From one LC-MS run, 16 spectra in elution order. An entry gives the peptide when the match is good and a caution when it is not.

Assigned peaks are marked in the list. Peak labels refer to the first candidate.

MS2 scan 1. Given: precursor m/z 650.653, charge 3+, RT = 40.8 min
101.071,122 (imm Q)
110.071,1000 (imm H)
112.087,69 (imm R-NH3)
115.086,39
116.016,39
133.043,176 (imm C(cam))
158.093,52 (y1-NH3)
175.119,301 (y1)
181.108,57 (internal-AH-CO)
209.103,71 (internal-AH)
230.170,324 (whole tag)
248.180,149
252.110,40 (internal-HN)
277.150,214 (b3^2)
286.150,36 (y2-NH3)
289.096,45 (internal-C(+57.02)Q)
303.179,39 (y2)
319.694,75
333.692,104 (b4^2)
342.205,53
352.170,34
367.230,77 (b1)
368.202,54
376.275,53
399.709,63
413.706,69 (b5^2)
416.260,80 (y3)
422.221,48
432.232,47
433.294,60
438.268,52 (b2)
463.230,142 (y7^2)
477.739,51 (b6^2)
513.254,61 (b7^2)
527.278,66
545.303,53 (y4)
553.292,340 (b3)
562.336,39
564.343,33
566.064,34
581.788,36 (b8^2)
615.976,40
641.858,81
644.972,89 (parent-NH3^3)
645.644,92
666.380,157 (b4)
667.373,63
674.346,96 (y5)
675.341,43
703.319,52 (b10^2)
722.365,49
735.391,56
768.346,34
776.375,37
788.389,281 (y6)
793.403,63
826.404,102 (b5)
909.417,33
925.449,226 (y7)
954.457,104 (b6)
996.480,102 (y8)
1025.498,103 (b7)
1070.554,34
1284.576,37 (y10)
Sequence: (+229.16)-HADLC(+57.02)QAHNEELQR (0.99)
Explained intensity: 77% | Protein match: Afamin (AFM, G3MYZ3) | Residues: 532-545 | Termini: one end was not made by the enzyme

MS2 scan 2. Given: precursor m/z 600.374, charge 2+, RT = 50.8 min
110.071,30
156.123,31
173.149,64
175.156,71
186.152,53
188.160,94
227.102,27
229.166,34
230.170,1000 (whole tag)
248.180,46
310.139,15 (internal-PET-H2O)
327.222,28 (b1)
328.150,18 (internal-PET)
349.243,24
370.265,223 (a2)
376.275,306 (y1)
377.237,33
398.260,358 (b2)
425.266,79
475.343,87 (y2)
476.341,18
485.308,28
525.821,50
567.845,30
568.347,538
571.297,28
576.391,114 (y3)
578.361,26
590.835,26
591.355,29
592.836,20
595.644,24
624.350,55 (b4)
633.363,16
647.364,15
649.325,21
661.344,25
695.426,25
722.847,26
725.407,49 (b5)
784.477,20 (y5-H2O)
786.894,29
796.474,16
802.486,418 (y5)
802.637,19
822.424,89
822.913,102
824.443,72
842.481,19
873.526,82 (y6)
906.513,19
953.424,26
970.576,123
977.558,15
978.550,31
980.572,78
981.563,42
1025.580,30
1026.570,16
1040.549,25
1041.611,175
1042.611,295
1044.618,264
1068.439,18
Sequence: (+229.16)-PAPETVK(+229.16) (0.95)
Explained intensity: 48% | Protein match: Complement C3 (C3, Q2UVX4) | Residues: 1368-1374

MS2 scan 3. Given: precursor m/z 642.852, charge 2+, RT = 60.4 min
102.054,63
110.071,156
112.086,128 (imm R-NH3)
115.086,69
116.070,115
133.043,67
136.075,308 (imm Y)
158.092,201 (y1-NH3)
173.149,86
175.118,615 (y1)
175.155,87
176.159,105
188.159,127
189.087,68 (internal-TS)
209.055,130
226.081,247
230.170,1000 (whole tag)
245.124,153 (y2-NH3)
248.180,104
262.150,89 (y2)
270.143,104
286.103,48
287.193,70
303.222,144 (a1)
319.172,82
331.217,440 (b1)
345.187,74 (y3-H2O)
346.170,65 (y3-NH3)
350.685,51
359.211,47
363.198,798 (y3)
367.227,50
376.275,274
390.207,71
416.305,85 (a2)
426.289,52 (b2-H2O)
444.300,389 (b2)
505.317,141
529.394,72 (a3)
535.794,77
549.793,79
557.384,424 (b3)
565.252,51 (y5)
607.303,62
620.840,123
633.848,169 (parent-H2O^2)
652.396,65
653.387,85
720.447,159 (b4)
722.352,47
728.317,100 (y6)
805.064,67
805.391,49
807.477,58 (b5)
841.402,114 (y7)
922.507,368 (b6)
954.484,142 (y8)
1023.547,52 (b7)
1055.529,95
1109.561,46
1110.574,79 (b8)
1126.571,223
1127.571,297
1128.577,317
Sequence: (+229.16)-TLIYSDTSR (0.75)

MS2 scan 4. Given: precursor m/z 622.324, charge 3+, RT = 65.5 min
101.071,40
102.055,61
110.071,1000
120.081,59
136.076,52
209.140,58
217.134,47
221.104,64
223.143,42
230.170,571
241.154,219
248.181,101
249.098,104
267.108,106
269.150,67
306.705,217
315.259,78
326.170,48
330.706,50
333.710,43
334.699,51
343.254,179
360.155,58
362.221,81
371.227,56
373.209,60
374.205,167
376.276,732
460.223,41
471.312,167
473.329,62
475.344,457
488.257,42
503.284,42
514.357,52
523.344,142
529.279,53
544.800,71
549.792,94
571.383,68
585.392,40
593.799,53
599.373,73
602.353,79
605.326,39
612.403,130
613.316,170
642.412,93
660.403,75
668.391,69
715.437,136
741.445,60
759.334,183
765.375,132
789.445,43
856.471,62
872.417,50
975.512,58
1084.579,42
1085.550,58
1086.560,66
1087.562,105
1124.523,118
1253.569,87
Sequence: not identified

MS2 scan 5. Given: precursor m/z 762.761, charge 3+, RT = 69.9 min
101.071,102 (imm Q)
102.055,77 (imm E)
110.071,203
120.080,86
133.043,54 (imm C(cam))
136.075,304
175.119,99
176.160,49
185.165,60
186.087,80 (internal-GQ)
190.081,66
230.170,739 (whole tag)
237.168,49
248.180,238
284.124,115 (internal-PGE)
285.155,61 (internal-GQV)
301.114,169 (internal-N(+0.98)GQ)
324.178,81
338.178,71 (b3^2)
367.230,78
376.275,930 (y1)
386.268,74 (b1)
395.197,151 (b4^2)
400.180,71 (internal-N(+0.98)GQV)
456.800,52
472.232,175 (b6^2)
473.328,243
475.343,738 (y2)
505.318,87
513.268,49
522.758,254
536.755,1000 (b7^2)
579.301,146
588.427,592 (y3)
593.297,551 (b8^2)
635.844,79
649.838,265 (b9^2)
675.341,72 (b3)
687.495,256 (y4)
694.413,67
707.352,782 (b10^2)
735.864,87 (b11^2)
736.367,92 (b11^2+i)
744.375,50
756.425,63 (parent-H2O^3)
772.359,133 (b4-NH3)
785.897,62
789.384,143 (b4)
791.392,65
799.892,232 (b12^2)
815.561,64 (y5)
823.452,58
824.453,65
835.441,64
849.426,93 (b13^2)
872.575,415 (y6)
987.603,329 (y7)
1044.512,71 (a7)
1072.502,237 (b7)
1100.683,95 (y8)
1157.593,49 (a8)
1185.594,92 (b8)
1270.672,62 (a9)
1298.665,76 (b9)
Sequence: (+229.16)-RC(+57.02)ENPGELLN(+0.98)GQVIVK(+229.16) picked at isotope +1 (0.90)
Explained intensity: 78% | Protein match: C4b-binding protein alpha chain (C4BPA, Q28065) | Residues: 111-126

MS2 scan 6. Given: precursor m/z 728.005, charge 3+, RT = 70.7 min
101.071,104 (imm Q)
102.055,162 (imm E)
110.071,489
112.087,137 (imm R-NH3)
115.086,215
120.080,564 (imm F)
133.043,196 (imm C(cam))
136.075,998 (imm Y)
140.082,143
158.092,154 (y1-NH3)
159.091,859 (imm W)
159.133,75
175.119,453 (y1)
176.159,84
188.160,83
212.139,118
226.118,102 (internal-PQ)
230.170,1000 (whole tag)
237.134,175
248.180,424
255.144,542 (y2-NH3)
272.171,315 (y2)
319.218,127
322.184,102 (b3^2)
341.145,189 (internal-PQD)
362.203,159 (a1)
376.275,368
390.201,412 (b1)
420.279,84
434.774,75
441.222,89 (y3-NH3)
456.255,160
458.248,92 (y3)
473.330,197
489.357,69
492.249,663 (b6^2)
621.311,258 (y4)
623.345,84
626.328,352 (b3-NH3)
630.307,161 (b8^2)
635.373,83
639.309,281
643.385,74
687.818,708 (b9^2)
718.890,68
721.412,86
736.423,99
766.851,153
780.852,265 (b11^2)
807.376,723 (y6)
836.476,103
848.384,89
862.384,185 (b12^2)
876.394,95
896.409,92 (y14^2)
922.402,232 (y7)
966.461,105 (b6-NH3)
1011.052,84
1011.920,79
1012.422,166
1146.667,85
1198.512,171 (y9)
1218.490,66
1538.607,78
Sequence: (+229.16)-C(+57.02)PRPQDFEN(+0.98)GEYWPR picked at isotope +1 (0.90)
Explained intensity: 69%

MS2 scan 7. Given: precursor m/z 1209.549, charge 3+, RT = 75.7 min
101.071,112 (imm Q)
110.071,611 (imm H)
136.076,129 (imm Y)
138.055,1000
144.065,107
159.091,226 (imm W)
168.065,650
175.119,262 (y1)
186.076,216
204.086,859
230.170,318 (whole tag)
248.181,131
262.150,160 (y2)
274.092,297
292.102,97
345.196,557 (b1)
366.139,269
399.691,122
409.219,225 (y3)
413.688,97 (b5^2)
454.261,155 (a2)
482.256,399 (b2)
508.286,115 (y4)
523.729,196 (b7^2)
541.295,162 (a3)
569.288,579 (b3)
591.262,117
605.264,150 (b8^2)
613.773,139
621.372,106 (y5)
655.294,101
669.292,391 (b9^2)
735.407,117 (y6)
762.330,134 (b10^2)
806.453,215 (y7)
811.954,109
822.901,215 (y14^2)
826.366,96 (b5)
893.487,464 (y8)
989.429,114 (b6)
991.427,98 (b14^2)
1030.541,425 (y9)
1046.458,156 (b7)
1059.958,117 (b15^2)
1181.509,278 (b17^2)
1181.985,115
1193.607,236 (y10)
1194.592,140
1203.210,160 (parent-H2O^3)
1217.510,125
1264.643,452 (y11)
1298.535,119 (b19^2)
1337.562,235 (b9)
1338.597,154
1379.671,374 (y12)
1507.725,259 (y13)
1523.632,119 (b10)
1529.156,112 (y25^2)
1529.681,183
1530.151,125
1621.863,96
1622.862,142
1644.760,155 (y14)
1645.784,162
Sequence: (+229.16)-DHSPC(+57.02)YGYQWLSEEHQDAYHSANLVFSR picked at isotope +1 (0.98)
Explained intensity: 64% | Protein match: Alpha-2-macroglobulin (A2M, Q7SIH1) | Residues: 427-454

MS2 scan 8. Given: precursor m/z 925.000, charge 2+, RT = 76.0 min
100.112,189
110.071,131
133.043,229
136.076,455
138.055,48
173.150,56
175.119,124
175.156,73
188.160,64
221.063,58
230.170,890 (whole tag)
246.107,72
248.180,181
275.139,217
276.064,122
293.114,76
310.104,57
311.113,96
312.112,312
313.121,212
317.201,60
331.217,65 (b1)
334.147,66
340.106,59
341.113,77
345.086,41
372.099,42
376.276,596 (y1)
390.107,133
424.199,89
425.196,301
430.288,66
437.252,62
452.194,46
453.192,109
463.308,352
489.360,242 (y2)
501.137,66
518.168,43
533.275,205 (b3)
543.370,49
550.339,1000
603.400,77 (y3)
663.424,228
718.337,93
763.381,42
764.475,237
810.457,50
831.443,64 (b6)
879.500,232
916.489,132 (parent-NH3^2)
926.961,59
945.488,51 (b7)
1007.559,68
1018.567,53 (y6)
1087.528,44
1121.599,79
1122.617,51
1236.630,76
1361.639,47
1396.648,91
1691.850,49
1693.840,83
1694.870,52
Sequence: (+229.16)-TSDANINWN(+0.98)NLK(+229.16) (0.75); else (+229.16)-TSDANINWNNLK(+229.16) picked at isotope +1 (0.15)
Protein match: Serotransferrin (TF, Q29443) | Residues: 457-468

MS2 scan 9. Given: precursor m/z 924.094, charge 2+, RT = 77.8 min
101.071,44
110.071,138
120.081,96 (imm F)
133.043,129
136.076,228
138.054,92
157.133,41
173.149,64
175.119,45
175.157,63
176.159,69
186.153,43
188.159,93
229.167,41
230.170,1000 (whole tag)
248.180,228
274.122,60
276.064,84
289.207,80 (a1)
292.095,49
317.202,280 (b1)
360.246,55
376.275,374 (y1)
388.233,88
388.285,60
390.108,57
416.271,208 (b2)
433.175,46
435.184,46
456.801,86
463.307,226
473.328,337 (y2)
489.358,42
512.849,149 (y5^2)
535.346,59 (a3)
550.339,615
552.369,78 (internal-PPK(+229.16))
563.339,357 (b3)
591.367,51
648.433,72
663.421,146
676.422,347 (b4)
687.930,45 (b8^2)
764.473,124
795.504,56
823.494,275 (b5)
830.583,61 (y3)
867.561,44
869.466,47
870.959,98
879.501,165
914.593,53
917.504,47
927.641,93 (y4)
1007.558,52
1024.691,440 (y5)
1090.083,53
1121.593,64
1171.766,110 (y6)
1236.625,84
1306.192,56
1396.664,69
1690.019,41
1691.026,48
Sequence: (+229.16)-SVFIFPPK(+229.16)PK(+229.16) (0.99)
Explained intensity: 51% | Termini: one end was not made by the enzyme

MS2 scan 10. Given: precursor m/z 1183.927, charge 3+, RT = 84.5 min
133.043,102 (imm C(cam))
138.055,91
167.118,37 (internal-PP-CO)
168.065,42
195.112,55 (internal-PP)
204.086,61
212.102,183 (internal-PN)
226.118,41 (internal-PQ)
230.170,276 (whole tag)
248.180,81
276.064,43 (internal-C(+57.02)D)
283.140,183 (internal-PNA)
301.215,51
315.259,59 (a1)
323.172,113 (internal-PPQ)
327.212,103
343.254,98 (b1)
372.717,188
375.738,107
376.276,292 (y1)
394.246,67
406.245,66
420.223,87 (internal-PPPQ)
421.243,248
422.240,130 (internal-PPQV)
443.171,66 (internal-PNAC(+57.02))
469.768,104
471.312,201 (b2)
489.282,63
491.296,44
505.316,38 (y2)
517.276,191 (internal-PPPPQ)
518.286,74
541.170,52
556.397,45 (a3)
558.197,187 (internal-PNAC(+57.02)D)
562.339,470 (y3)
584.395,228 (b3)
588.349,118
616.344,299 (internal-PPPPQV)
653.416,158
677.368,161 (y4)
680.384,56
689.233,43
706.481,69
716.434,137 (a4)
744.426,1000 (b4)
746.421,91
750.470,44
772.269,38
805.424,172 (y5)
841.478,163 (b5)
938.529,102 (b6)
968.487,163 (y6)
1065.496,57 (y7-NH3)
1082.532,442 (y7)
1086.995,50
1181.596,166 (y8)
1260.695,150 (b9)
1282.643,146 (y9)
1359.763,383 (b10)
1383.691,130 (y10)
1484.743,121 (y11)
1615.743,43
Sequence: (+229.16)-IQLC(+57.02)PPPPQVPNAC(+57.02)DM(+15.99)TTTVNYQDGEK(+229.16) picked at isotope +2 (0.70); else (+229.16)-IQLC(+57.02)PPPPQVP(+15.99)NAC(+57.02)DMTTTVNYQDGEK(+229.16) picked at isotope +2 (0.15)
Protein match: Complement factor H (CFH, Q28085) | Residues: 808-834

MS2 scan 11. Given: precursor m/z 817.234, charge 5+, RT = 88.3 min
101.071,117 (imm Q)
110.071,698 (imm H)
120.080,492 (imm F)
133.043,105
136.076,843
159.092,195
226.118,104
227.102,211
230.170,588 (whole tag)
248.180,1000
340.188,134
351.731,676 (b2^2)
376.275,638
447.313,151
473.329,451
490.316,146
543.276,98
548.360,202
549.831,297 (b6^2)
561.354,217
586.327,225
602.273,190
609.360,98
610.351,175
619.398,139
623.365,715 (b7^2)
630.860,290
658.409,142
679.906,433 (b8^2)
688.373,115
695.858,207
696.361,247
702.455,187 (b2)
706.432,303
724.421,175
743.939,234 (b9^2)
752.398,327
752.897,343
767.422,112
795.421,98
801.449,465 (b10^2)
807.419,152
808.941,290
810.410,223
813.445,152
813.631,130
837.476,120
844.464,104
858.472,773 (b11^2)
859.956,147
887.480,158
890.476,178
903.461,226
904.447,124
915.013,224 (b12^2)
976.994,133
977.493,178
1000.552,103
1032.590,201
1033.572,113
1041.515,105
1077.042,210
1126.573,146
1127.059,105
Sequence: (+229.16)-K(+229.16)DPEGLFLQDNIVAEFSVDENGHM(+15.99)SATAK(+229.16)GR picked at isotope +3 (0.60); else (+229.16)-K(+229.16)DPEGLFLQDNIVAEFSVDENGH(+15.99)MSATAK(+229.16)GR picked at isotope +3 (0.15); else (+229.16)-K(+229.16)DPEGLFLQDNIVAEFSVDEN(+0.98)GHM(+15.99)SATAK(+229.16)GR picked at isotope +2 (0.10)
Protein match: Retinol-binding protein 4 (RBP4, P18902) | Residues: 30-60

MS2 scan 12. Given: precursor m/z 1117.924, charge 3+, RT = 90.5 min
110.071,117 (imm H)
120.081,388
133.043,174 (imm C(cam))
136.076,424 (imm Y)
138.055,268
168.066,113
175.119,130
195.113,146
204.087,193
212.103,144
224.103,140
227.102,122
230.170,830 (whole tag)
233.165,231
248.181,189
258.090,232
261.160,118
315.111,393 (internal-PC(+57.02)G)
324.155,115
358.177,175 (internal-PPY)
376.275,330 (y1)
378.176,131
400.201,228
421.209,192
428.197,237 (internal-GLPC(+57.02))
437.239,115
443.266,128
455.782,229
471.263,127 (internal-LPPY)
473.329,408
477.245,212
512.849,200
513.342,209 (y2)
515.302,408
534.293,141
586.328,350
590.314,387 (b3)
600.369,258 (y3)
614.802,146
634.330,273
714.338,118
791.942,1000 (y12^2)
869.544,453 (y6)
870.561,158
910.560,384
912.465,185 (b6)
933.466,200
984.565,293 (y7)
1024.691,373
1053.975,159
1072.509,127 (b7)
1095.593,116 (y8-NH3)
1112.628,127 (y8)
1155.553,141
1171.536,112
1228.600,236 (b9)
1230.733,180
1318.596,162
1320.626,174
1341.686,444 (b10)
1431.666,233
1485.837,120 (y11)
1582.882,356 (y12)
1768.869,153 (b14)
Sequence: (+229.16)-WSSPPQC(+57.02)VGLPC(+57.02)GLPPYIQN(+0.98)GVISHK(+229.16) picked at isotope +1 (0.90)
Explained intensity: 47% | Protein match: Complement factor H (CFH, A0AAA9TIA3) | Residues: 1050-1075

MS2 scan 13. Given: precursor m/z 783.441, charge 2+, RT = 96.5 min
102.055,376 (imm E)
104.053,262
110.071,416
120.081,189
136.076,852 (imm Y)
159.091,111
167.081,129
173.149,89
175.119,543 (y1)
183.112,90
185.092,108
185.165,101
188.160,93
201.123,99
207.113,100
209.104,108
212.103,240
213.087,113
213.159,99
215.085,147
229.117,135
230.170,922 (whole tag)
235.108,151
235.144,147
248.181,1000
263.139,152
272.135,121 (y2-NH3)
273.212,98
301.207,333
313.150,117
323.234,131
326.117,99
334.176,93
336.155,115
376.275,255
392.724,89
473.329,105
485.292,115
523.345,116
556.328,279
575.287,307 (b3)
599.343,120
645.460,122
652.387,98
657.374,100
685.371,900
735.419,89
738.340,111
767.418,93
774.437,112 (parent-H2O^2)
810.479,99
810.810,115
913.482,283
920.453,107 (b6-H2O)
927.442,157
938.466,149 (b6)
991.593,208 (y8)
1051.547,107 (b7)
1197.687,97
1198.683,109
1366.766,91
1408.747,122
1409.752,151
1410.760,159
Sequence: (+229.16)-TEDYLSLILNR (0.99)
Explained intensity: 30% | Protein match: Albumin (ALB, P02769) | Residues: 472-482 | Termini: one end was not made by the enzyme

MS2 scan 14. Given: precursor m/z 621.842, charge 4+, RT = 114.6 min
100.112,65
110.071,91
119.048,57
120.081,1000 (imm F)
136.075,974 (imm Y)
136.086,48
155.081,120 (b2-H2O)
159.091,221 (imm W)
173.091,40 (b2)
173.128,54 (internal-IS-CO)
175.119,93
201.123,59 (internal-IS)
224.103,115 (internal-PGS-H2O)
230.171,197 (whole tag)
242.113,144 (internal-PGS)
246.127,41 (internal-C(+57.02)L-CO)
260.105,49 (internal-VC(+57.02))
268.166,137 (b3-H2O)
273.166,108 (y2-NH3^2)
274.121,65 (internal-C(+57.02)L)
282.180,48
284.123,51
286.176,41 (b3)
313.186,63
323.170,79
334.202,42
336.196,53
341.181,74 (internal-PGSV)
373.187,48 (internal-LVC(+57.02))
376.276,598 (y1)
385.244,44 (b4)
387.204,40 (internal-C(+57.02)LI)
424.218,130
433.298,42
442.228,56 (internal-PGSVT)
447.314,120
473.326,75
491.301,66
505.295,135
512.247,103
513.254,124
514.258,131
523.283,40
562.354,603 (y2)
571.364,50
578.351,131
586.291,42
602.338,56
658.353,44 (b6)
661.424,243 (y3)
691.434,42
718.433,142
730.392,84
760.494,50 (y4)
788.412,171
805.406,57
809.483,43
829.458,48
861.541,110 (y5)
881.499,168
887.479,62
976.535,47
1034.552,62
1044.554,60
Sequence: ATLVC(+57.02)LISDFYPGSVTVVWK(+229.16) (0.90)
Explained intensity: 64%

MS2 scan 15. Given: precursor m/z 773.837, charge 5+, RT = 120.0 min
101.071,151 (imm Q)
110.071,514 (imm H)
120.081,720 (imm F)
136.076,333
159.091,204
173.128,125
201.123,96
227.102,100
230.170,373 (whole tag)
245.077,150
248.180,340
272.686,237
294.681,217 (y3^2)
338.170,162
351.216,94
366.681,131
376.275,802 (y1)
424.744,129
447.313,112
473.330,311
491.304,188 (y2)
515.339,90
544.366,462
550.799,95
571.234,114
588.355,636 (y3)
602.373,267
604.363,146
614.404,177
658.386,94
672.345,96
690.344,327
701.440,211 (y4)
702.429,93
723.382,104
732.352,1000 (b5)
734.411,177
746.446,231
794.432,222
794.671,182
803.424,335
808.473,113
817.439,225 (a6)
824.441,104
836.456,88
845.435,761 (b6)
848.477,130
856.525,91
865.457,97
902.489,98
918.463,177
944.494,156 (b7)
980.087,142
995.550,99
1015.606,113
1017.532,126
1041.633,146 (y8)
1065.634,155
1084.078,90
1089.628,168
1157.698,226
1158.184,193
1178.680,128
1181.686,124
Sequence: (+229.16)-EMQGGLVGSDETVALTAFVVIALH(+15.99)HGLAVLPDK(+229.16) picked at isotope +3 (0.45); else (+229.16)-EMQGGLVGSDETVALTAFVVIALHH(+15.99)GLAVLPDK(+229.16) picked at isotope +3 (0.45)

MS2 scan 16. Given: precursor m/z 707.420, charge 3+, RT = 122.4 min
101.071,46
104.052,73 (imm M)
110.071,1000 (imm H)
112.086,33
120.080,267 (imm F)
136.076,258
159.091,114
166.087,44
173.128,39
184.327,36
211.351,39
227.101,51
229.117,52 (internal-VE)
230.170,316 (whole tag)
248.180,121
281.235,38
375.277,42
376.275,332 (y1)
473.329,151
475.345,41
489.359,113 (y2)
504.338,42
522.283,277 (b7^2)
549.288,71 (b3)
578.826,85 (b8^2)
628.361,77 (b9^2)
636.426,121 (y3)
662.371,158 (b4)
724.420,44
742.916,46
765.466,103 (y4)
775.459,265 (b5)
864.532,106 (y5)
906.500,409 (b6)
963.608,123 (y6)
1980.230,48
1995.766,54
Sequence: (+229.16)-SMTILMHIVVEFIK(+229.16) picked at isotope +1 (0.99)
Explained intensity: 75% | Protein match: Ovarian and testicular apolipoprotein N (ApoN, Q68RU0) | Residues: 238-251

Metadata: In terms of species, the sample is from Bos taurus. The study asked whether the serum proteome of dairy cows reveals biomarkers of retained placenta. Serum collected 12-24 h after calving from 9 cows with retained placenta and 6 with physiologic puerperium was compared by TMT-labelled LC-MS/MS, with each run holding five samples plus a pooled internal standard. Sample details: material: serum; time: 12-24 h after calving; mixed groups: retained placenta and physiologic puerperium samples plus pooled internal standard. Enzymatic digestion was performed using trypsin. The instrument used was Q Exactive.